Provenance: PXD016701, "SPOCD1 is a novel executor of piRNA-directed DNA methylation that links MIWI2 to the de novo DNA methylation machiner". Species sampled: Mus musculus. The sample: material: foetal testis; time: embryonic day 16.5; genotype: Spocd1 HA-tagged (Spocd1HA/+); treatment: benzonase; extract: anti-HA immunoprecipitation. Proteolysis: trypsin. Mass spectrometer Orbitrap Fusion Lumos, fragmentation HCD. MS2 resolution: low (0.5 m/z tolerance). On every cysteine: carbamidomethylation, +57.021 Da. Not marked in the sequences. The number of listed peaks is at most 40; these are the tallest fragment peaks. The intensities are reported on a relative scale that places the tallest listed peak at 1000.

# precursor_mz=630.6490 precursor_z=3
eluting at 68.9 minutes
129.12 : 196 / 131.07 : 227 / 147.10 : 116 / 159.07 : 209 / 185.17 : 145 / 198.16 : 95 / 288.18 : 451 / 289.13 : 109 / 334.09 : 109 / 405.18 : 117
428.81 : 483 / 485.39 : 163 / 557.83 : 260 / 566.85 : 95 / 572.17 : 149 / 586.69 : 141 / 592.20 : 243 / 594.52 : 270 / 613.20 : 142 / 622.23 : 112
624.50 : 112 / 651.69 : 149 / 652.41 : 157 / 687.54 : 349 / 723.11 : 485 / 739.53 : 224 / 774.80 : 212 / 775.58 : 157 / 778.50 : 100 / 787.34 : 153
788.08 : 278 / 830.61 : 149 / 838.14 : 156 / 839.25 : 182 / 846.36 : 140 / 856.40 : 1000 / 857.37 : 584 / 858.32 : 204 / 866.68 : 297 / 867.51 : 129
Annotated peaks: 147.10 (y1 +K), 856.40 (y9), 428.81 (y9++), 485.39 (y10++ +L), 594.52 (y12++ +FA), 687.54 (y14++ +AD), 723.11 (y15++ +A), 787.34 (y16++ +E), 838.14 (y17++ +T), 866.68 (y18++ +G), 159.07 (b2 +AS), 129.12 (y1-H2O), 198.16 (b3-H2O), 131.07 (a2), 857.37 (y9 isotope)
Suggested sequence: ASGTEAADFALPSSR[Methyl]GGPGK
Confidence: high
Modified residues: methylation on R15; Formula: C80H128N24O29; Precursor mass error: -1.4 ppm; Intensity explained: 53%; Backbone bonds with an ion: 9 of 19